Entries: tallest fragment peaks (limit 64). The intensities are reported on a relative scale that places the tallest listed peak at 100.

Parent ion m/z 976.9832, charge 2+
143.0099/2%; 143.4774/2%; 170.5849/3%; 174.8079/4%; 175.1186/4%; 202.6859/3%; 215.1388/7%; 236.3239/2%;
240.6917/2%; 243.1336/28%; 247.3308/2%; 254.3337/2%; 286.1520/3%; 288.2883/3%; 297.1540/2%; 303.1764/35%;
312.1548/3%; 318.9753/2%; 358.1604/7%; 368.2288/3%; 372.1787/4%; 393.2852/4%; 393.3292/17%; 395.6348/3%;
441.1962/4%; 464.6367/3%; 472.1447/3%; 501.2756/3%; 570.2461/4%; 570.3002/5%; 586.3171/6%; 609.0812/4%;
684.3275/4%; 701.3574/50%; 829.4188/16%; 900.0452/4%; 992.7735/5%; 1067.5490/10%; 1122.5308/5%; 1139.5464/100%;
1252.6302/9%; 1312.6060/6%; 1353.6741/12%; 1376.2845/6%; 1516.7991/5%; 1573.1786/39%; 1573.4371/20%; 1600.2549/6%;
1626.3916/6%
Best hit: LELEDTIYFQPVSDQR [very likely, 90%]
Chemical formula: C87H133N21O30 | Calculated monoisotopic mass: 1951.9527 Da | Mass error: -0.4 ppm | Matched intensity: 57% | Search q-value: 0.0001 | Source protein: Putative eukaryotic translation initiation factor 4e (G4VCF5) | Protein's organism: Schistosoma mansoni | Residues whose order the peaks leave open: L1-E2, L3-D5, T6-I7, Y8-F9, P11-D14
Fragment assignments:
y1	175.12
y2	303.18
y6	701.36
y7	829.42
y9	1139.55
y11	1353.67
b2	243.13
y2-17	286.15
y6-17	684.33
y9-17	1122.53
a2	215.14
LED internal	358.16
ELE internal	372.18

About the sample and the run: The sample was sourced from Schistosoma mansoni. Dissected worm fragments were sonicated, denatured with RapiGest, reduced, alkylated and trypsin-digested; 700 ng of peptides per run were separated over a 90 min gradient on a Q Exactive HF in positive mode with Top16 DDA. Sample details: material: esophageal fragment of adult worm; time: adult, 45 days after mouse infection. Digestion was done with trypsin. Acquisition was done on Q Exactive HF.